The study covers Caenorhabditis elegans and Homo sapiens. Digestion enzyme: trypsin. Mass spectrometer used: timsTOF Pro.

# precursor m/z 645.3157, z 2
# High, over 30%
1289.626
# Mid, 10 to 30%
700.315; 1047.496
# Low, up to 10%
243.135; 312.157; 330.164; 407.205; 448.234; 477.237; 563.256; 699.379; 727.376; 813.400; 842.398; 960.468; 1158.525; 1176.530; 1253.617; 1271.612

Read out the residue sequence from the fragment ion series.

The precursor m/z of 645.3157 at charge 2+ translates to a neutral mass of 1288.617 Da.

The y-ion series, read from the C-terminus, with a start of 19.018 (water plus a proton):
y? 448.234: +429.216 = a stretch of undetermined residues
y? 563.256: +115.022 = D
y? 700.315: +137.059 = H
y? 813.400: +113.085 = L/I
y? 960.468: +147.068 = F
y? 1047.496: +87.028 = S
y? 1176.530: +129.034 = E
Interval from the last y ion to the full peptide (MH+): 113.09 = L/I

With a proton (1.007) as the starting point, the b ladder from the N-terminus reads:
b2 243.135: +242.128 = a gap consistent with E + L/I, or K + N
b3 330.164: +87.029 = S
b4 477.237: +147.073 = F
b6 727.376: +250.139 = a gap consistent with H + L/I
b7 842.398: +115.022 = D
Delta (MH+ - H2O - last b): 429.22 = a stretch of undetermined residues

Sequence with mass gaps: LESFLHD{429.216}. Read L as L or I.

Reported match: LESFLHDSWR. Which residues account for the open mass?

429.216 Da is SWR, whose residues add up to 429.212.
The peptide's calculated mass is 1288.620 Da.

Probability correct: 99%
Peak identities: 243.135: b2, 312.157: b3-H2O, 330.164: b3, 407.205: y6^2, 448.234: y3, 477.237: b4, 563.256: y4, 699.379: a6, 700.315: y5, 727.376: b6, 813.400: y6, 842.398: b7, 960.468: y7, 1047.496: y8, 1158.525: y9-H2O, 1176.530: y9, 1289.626: parent